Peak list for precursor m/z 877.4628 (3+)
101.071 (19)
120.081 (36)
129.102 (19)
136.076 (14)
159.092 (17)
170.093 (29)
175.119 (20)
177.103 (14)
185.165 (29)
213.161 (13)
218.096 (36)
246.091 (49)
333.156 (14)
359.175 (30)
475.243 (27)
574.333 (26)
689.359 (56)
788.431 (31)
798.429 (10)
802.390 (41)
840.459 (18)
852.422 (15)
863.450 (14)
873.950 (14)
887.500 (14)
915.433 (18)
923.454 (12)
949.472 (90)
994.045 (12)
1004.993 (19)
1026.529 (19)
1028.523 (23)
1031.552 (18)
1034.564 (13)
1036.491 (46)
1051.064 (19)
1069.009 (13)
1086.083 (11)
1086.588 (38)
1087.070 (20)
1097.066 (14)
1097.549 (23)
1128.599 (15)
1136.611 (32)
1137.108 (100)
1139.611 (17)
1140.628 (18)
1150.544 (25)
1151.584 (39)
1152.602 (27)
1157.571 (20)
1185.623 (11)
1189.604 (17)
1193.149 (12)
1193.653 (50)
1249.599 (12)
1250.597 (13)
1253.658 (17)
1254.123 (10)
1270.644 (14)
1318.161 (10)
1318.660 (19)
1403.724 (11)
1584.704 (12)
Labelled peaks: 175.12 = y1 | 1086.08 = y18++ | 1136.61 = y19++ | 1193.15 = y20++ | 246.09 = b2 | 359.18 = b3 | 218.10 = a2 | 120.08 = immonium F | 159.09 = immonium W
Likeliest peptide: NMITANFINGFKKPFWLFNTAR (prob. 90%)
Mods: none | Theoretical neutral mass: 2629.3628 Da | Error: +1.4 ppm | Intensity explained: 16% | Bond coverage: 4 of 21 | Neutral mass: 2629.367 Da | Residues the ladder does not order: N1-M2, A5-A21
Probably co-isolated: VLNDNFGIEEALMTTIHASTSTQFVVDSPSRK (4+), giving 213.16 = b2 | 574.33 = y5 | 689.36 = y6 | 788.43 = y7 | 887.50 = y8 | 1034.56 = y9

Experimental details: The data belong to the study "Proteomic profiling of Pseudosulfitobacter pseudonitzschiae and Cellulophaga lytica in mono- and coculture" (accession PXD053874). Organisms in this study: Cellulophaga lytica and Pseudosulfitobacter pseudonitzschiae. Cleavage enzyme: trypsin. Precursors were fragmented using HCD; instrument: Orbitrap Exploris 480.